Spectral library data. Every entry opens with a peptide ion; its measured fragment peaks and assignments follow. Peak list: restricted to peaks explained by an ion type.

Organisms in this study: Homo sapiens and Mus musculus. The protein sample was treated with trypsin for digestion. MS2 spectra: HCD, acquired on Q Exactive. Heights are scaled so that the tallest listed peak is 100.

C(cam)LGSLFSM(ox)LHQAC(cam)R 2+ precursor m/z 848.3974
120.081 = 43 = imm(F)
175.120 = 61 = y1
246.128 = 100 = a2
274.123 = 38 = b2
331.143 = 31 = b3
400.165 = 31 = b4-H2O
406.187 = 42 = y3
418.176 = 29 = b4
534.246 = 48 = y4
671.302 = 49 = y5
784.395 = 31 = y6
816.395 = 93 = prec-CH4SO^2
839.393 = 31 = prec-H2O^2
954.460 = 47 = y8-CH4SO
1018.457 = 53 = y8
1101.532 = 51 = y9-CH4SO
1165.524 = 48 = y9
1358.667 = 36 = y12-CH4SO
1422.662 = 30 = y12
Probability: 99%